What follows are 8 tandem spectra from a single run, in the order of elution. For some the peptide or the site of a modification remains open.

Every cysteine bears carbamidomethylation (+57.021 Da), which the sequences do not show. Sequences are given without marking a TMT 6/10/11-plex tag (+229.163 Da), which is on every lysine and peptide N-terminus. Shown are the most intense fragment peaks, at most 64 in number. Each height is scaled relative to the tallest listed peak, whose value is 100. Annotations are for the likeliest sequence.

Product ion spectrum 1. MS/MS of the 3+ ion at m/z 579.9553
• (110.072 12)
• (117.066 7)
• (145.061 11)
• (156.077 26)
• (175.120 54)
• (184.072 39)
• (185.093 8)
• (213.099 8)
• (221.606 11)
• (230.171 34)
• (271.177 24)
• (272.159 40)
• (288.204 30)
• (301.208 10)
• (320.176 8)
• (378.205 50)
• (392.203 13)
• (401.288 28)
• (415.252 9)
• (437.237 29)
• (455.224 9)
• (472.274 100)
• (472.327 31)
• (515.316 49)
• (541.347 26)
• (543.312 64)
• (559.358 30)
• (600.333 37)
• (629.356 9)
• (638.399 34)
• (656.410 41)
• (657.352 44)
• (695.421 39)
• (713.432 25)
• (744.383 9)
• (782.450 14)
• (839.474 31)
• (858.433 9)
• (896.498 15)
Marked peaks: 175.12: y1, 288.20: y2, 401.29: y3, 472.33: y4, 559.36: y5, 656.41: y6, 713.43: y7, 301.21: b1, 415.25: b3, 472.27: b4, 543.31: b5, 600.33: b6, 657.35: b7, 744.38: b8, 858.43: b10, 271.18: y2-NH3, 541.35: y5-H2O, 638.40: y6-H2O, 695.42: y7-H2O, 782.45: y8-H3PO4, 839.47: y9-H3PO4, 896.50: y10-H3PO4, 515.32: a5, 629.36: a7, 117.07: int(GS-CO), 145.06: int(GS), 185.09: int(PS), 272.16: int(SAI), 230.17: intact tag
Proposed peptides:
  AGGGAGGSGGS[Phospho]GPSAILR - 98%
From protein: Voltage-dependent calcium channel gamma-8 subunit (Cacng8, Q8VHW2)
Taxon: Mus musculus
Residues whose order the peaks leave open: none

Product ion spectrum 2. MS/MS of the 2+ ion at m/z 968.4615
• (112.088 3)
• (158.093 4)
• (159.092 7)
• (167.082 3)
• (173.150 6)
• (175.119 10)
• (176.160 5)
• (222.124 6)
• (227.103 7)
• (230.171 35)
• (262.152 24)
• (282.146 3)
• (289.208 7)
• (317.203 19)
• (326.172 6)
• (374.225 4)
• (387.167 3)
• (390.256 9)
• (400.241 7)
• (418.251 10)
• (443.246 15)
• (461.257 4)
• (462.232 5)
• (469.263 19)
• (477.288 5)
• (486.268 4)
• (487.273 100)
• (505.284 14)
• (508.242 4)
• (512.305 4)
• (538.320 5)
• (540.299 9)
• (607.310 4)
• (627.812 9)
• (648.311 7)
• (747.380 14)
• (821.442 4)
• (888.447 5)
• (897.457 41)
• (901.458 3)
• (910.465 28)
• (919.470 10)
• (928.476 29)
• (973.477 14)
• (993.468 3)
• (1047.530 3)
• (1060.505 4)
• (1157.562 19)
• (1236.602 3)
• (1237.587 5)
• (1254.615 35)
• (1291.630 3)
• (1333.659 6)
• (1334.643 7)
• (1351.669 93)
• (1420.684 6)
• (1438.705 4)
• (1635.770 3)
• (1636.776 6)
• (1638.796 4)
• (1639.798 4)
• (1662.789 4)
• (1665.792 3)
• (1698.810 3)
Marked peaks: 175.12: y1, 262.15: y2, 462.23: y4, 648.31: y5, 747.38: y6, 973.48: y8, 1157.56: y10, 1254.62: y11, 627.81: y11^2, 1351.67: y12, 317.20: b1, 418.25: b2, 158.09: y1-NH3, 1236.60: y11-H2O, 1237.59: y11-NH3, 1333.66: y12-H2O, 1334.64: y12-NH3, 1420.68: y13-H3PO4, 400.24: b2-H2O, 487.27: b3-H3PO4, 289.21: a1, 390.26: a2, 919.47: p-H3PO4^2, 227.10: int(PE), 282.15: int(PPS), 326.17: int(PEV), 387.17: int(WAE), 508.24: int(PPSPE), 607.31: int(PPSPEV), 112.09: imm R-NH3, 159.09: imm W, 230.17: intact tag
Proposed peptides:
  STS[Phospho]PPPSPEVWAESR - 99%
From protein: Dematin (Dmtn, Q9WV69)
Taxon: Mus musculus
Residues whose order the peaks leave open: P6-S7, P8-E9, A12-E13

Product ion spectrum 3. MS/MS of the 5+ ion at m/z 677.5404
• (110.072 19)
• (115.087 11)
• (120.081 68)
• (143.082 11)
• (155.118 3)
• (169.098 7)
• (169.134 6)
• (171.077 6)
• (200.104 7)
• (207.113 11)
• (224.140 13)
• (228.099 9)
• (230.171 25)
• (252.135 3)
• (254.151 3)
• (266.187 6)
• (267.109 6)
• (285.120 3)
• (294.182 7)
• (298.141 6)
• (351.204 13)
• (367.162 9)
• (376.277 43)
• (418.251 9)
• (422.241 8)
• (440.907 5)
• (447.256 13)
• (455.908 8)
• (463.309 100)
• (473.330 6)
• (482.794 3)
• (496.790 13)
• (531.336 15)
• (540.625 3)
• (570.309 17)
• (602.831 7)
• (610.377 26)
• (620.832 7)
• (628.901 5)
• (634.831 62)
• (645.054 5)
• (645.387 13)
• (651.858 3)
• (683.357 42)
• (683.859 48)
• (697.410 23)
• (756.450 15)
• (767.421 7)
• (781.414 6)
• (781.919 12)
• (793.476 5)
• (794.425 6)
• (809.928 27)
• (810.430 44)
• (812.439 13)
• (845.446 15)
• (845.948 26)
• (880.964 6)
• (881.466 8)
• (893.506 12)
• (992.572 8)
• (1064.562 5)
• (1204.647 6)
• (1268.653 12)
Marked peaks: 376.28: y1, 463.31: y2, 610.38: y3, 697.41: y4, 812.44: y5, 418.25: b2, 531.34: b3, 756.45: b5, 893.51: b6, 447.26: b6^2, 992.57: b7, 496.79: b7^2, 570.31: b8^2, 1268.65: b9, 634.83: b9^2, 683.36: b10^2, 781.41: b12^2, 809.93: b13^2, 845.45: b14^2, 880.96: b15^2, 794.43: y5-H2O, 1204.65: b9-CH4SO, 115.09: int(AA-CO), 143.08: int(AA), 200.10: int(GAA), 254.15: int(PVG), 294.18: int(PPV), 351.20: int(PPVG), 422.24: int(PPVGA), 110.07: imm H, 120.08: imm F, 230.17: intact tag, 683.86: b10^2 isotope, 810.43: b13^2 isotope, 845.95: b14^2 isotope, 881.47: b15^2 isotope
Proposed peptides:
  TSLPQHVM[Oxidation]EPPVGAAAAGTS[Phospho]GSSLDSFSK - 30%
  TSLPQHVM[Oxidation]EPPVGAAAAGTSGSS[Phospho]LDSFSK - 25%
  TSLPQHVM[Oxidation]EPPVGAAAAGTSGS[Phospho]SLDSFSK - 25%
  TSLPQHVM[Oxidation]EPPVGAAAAGT[Phospho]SGSSLDSFSK - 20%
From protein: Proline-rich transmembrane protein 3 (Prrt3, Q6PE13)
Taxon: Mus musculus

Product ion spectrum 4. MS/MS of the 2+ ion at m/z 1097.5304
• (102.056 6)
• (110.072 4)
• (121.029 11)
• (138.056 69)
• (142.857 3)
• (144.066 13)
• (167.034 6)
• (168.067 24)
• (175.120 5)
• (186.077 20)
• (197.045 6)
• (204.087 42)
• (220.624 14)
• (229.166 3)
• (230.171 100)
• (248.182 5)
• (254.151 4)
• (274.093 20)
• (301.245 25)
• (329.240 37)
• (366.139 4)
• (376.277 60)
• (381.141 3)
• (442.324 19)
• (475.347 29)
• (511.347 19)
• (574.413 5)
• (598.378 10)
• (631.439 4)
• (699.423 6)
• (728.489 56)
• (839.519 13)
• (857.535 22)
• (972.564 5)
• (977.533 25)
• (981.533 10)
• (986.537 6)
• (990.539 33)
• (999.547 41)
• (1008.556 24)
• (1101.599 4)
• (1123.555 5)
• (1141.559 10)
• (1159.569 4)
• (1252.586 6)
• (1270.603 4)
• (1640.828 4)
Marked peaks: 376.28: y1, 475.35: y2, 574.41: y3, 631.44: y4, 728.49: y5, 857.54: y6, 972.56: y7, 1101.60: y8, 329.24: b1, 442.32: b2, 839.52: y6-H2O, 511.35: b3-H3PO4, 598.38: b4-H3PO4, 699.42: b5-H3PO4, 301.25: a1, 254.15: int(PGV), 102.06: imm E, 230.17: intact tag
Proposed peptides:
  VLS[Phospho]STS[Phospho]EEDEPGVVK - 80%
  VLSS[Phospho]TS[Phospho]EEDEPGVVK - 10%
From protein: Nuclear receptor coactivator 7 (Ncoa7, Q6DFV7)
Taxon: Mus musculus

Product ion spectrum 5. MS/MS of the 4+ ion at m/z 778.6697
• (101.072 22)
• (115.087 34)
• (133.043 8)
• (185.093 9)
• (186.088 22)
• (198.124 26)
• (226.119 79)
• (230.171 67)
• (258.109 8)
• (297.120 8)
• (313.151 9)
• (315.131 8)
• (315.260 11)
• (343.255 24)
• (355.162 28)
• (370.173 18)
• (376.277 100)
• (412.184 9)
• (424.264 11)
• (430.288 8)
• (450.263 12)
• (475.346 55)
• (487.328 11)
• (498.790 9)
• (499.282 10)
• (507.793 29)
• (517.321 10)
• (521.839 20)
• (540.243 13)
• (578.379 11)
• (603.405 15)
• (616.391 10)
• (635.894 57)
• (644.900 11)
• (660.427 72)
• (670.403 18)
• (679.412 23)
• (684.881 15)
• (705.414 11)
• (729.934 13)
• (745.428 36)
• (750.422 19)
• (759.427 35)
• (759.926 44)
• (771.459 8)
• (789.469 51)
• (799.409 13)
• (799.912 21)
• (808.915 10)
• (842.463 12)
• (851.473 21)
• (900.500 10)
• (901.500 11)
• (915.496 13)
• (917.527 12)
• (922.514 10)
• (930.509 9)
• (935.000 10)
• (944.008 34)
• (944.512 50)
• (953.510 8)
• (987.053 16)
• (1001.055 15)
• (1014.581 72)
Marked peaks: 376.28: y1, 475.35: y2, 603.41: y3, 660.43: y4, 789.47: y5, 917.53: y6, 1014.58: y7, 507.79: y7^2, 343.26: b1, 430.29: b2, 517.32: b3, 616.39: b4, 487.33: b5^2, 684.88: b8^2, 771.46: y5-H2O, 900.50: y6-NH3, 450.26: y6-H2O^2, 498.79: y7-H2O^2, 499.28: y7-NH3^2, 521.84: b6-H3PO4^2, 578.38: b7-H3PO4^2, 635.89: b8-H3PO4^2, 679.41: b9-H3PO4^2, 759.43: b10-H3PO4^2, 799.41: b10-H2O^2, 851.47: b12-H3PO4^2, 915.50: b13-H3PO4^2, 944.01: b14-H3PO4^2, 315.26: a1, 185.09: int(PS), 186.09: int(QG), 198.12: int(PQ-CO), 226.12: int(PQ), 258.11: int(QE), 297.12: int(QEG-H2O), 313.15: int(PSQ), 315.13: int(QEG), 355.16: int(PQE), 370.17: int(PSQG), 412.18: int(PQEG), 540.24: int(PQEGQ), 101.07: imm Q, 133.04: imm C(cam), 230.17: intact tag, 759.93: b10-H3PO4^2 isotope, 799.91: b10-H2O^2 isotope, 901.50: y6-NH3 isotope, 944.51: b14-H3PO4^2 isotope
Proposed peptides:
  ISSVKS[Phospho]LDSCPSQGLPQEGQVK - 98%
Residues whose order the peaks leave open: S6-D8, S9-L15

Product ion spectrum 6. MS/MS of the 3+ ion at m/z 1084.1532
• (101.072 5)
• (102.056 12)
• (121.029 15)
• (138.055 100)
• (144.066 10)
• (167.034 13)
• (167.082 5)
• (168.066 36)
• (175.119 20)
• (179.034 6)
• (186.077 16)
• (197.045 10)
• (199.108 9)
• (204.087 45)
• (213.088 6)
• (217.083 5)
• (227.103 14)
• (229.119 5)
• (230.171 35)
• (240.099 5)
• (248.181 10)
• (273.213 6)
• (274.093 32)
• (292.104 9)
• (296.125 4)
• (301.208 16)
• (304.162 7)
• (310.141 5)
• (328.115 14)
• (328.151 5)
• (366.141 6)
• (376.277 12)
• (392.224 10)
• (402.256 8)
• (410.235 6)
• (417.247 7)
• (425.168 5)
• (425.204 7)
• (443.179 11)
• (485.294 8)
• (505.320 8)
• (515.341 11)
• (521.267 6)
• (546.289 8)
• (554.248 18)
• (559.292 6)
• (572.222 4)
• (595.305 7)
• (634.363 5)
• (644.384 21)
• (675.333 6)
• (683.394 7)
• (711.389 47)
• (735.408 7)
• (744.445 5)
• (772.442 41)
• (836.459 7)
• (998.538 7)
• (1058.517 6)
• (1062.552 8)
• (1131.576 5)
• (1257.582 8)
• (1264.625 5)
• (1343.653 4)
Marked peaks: 175.12: y1, 304.16: y2, 417.25: y3, 546.29: y4, 675.33: y5, 301.21: b1, 402.26: b2, 515.34: b3, 644.38: b4, 772.44: b5, 998.54: b7, 1343.65: b10, 1058.52: y9-H3PO4, 273.21: a1, 744.45: a5, 310.14: int(PET-H2O), 328.15: int(PET), 443.18: int(PETD), 572.22: int(PETDE), 101.07: imm Q, 102.06: imm E, 230.17: intact tag
Proposed peptides:
  ATLEQPETDEVEQVS[Phospho]ES[Phospho]NSIEELER - 55%
  ATLEQPETDEVEQVS[Phospho]ESNS[Phospho]IEELER - 35%
From protein: STE20-like serine/threonine-protein kinase (Slk, O54988)
Taxon: Mus musculus

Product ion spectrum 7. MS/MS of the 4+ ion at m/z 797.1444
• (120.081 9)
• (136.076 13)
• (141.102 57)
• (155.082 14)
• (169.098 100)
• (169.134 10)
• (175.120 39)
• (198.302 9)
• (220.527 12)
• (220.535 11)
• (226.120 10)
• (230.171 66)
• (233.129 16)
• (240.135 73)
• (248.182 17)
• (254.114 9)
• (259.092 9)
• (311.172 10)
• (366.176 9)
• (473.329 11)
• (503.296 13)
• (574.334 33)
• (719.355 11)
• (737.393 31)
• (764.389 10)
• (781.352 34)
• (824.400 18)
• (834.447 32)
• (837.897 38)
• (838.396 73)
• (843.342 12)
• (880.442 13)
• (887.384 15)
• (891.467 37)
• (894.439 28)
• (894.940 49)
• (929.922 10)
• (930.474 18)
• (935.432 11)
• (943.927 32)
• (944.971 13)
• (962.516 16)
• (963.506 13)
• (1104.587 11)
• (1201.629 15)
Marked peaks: 175.12: y1, 503.30: y4, 574.33: y5, 737.39: y6, 834.45: y7, 891.47: y8, 962.52: y9, 1104.59: y11, 1201.63: y12, 719.36: b5-H3PO4, 935.43: b7-H3PO4, 781.35: b12-H3PO4^2, 837.90: b13-H3PO4^2, 894.44: b14-H3PO4^2, 226.12: int(AGP), 240.14: int(PAA), 311.17: int(PAAA), 136.08: imm Y, 230.17: intact tag, 838.40: b13-H3PO4^2 isotope, 894.94: b14-H3PO4^2 isotope
Proposed peptides:
  YAAS[Phospho]DSEPERDELLVPAAAGPYATVQR - 70%
  YAASDS[Phospho]EPERDELLVPAAAGPYATVQR - 30%
From protein: Caskin-1 (Caskin1, Q6P9K8)
Taxon: Mus musculus

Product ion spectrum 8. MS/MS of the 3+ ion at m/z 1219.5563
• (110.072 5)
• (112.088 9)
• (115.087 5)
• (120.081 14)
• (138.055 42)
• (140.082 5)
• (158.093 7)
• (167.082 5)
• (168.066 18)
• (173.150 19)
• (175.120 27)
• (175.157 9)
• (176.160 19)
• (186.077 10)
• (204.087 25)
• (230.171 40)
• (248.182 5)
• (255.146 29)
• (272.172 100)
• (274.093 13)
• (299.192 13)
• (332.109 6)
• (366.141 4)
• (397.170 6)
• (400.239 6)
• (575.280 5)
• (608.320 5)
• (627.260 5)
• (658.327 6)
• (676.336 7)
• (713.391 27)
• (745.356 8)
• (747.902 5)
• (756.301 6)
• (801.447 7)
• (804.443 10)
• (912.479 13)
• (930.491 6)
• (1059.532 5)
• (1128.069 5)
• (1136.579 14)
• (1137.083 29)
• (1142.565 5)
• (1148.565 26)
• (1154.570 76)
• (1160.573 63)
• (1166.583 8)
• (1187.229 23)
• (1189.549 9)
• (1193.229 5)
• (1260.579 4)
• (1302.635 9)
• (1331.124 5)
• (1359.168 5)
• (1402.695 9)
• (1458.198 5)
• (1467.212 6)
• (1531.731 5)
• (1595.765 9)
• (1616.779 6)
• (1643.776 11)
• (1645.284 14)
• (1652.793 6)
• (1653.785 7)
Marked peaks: 175.12: y1, 272.17: y2, 575.28: y5, 801.45: y7, 930.49: y8, 1059.53: y9, 608.32: y10^2, 713.39: y12^2, 397.17: b1, 627.26: b3, 756.30: b4, 158.09: y1-NH3, 255.15: y2-NH3, 912.48: y8-H2O, 747.90: y13-H3PO4^2, 804.44: y14-H3PO4^2, 1136.58: y20-H3PO4^2, 400.24: b2-H3PO4, 658.33: b4-H3PO4, 745.36: b5-H3PO4, 1189.55: b9-H3PO4, 1260.58: b10-H3PO4, 332.11: int(SED), 112.09: imm R-NH3, 120.08: imm F, 230.17: intact tag, 1137.08: y20-H3PO4^2 isotope
Proposed peptides:
  S[Phospho]TEESLSEDAFTESELS[Phospho]PIREELLSSEPR - 95%
From protein: Oxidation resistance protein 1 (Oxr1, Q4KMM3)
Taxon: Mus musculus
Residues whose order the peaks leave open: T2-E3, S5-S17, P18-I19, S25-E27

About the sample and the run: Taxon: Mus musculus. Sample details: method: TMT labelled, phosphopeptide enrichment, LC-MS/MS. The protease here was trypsin. The peptide ions were fragmented by HCD.